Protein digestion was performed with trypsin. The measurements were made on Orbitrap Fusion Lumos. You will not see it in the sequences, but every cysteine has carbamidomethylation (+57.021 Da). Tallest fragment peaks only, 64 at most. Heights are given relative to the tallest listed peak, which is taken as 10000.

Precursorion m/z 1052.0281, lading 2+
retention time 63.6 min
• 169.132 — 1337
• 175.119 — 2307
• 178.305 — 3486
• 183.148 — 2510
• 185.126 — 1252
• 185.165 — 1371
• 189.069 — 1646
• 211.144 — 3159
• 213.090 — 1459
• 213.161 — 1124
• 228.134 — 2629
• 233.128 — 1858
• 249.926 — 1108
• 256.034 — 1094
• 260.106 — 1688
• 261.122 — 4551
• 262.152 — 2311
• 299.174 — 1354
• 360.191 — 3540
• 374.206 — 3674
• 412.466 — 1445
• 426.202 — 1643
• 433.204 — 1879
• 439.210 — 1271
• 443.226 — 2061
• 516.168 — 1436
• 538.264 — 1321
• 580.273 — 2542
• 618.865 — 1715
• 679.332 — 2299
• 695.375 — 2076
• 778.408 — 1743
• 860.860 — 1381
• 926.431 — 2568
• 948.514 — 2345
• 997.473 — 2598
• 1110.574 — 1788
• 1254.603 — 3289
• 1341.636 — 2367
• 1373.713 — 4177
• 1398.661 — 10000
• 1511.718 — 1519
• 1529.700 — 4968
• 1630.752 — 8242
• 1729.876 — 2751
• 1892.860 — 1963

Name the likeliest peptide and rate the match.
LPYVTMGSGSLAAMSVFESR [probable, 90%]

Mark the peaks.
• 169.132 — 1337 none
• 175.119 — 2307 y1
• 178.305 — 3486 none
• 183.148 — 2510 a2
• 185.126 — 1252 internal-LA
• 185.165 — 1371 none
• 189.069 — 1646 internal-MG
• 211.144 — 3159 b2
• 213.090 — 1459 none
• 213.161 — 1124 none
• 228.134 — 2629 none
• 233.128 — 1858 internal-PY-CO
• 249.926 — 1108 none
• 256.034 — 1094 none
• 260.106 — 1688 none
• 261.122 — 4551 internal-PY
• 262.152 — 2311 y2
• 299.174 — 1354 none
• 360.191 — 3540 internal-PYV
• 374.206 — 3674 b3
• 412.466 — 1445 none
• 426.202 — 1643 none
• 433.204 — 1879 none
• 439.210 — 1271 none
• 443.226 — 2061 none
• 516.168 — 1436 none
• 538.264 — 1321 y4
• 580.273 — 2542 none
• 618.865 — 1715 none
• 679.332 — 2299 none
• 695.375 — 2076 none
• 778.408 — 1743 none
• 860.860 — 1381 none
• 926.431 — 2568 y8
• 948.514 — 2345 none
• 997.473 — 2598 y9
• 1110.574 — 1788 y10
• 1254.603 — 3289 y12
• 1341.636 — 2367 y13
• 1373.713 — 4177 none
• 1398.661 — 10000 y14
• 1511.718 — 1519 y15-H2O
• 1529.700 — 4968 y15
• 1630.752 — 8242 y16
• 1729.876 — 2751 none
• 1892.860 — 1963 y18

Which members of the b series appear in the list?
b2 and b3.

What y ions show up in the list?
y1, y2, y4, y8, y9, y10, y12, y13, y14, y15, y16 and y18.

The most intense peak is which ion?
m/z 1398.661 is identified as y14, representing the last 14 residues (GSGSLAAMSVFESR), charge 1+.